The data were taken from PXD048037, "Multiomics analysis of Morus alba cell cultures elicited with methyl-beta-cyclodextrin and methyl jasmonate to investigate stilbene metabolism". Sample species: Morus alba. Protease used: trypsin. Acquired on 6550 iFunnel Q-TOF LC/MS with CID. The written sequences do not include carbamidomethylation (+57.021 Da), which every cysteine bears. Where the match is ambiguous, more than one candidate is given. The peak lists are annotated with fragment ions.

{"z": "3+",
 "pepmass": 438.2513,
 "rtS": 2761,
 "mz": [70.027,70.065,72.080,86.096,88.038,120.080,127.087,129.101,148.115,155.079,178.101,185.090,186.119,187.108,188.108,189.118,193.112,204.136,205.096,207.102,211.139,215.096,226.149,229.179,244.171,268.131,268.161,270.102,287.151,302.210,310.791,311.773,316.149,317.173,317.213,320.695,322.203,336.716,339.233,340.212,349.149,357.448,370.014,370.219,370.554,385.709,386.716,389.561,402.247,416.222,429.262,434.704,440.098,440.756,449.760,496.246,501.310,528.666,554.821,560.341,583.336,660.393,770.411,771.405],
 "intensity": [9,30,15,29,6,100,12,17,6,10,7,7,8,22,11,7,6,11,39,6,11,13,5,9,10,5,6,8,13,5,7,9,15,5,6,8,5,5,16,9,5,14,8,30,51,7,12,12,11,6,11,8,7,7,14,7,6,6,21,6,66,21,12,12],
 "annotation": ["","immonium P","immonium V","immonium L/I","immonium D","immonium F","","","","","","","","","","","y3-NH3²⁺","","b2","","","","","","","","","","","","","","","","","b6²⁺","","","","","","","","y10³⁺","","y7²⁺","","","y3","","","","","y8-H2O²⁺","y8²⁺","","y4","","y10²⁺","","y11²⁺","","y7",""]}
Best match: FGPIKPDGVQVR - 0.99
PTMs: none
Theoretical neutral mass: 1311.7299 Da
Precursor mass error: +1.6 ppm
Explained intensity: 46%
Backbone bonds with an ion: 7 of 11
Protein: Putative G3BP-like protein (L484_021031, W9QR06)
Residues whose order the peaks leave open: P3-I4, D7-G8, Q10-R12